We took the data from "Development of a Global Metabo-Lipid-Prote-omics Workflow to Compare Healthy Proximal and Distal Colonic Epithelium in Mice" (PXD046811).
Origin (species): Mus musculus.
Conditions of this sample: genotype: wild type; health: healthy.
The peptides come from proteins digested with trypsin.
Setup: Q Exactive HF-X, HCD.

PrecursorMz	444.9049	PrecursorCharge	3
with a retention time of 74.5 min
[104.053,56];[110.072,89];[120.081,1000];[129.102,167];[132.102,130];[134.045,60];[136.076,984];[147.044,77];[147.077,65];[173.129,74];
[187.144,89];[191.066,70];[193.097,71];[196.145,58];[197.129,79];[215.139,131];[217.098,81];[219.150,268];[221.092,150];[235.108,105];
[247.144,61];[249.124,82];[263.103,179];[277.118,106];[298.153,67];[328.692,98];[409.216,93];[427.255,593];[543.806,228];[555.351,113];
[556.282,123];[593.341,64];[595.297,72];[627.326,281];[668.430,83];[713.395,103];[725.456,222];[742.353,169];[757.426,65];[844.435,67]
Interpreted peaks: 713.395 y_6, 844.435 y_7, 247.144 b_2, 129.102 y_1-H2O, 219.150 a_2, 104.053 imm M, 110.072 imm H, 120.081 imm F
Candidates, best first: {"VFELMTNLHTK": "90%"}
Modified residues: none; Molecular formula: C60H97N15O17S; Calculated mass: 1331.6908 Da; Precursor error: +1.6 ppm; Intensity explained: 27%; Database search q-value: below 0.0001; Measured neutral mass: 1331.693 Da
Probable second peptide in the scan: YGLKPPTL (2+, m/z 444.76): 132.102 y_1, 221.092 b_2, 427.255 y_4, 555.351 y_5, 668.430 y_6, 725.456 y_7, 757.426 b_7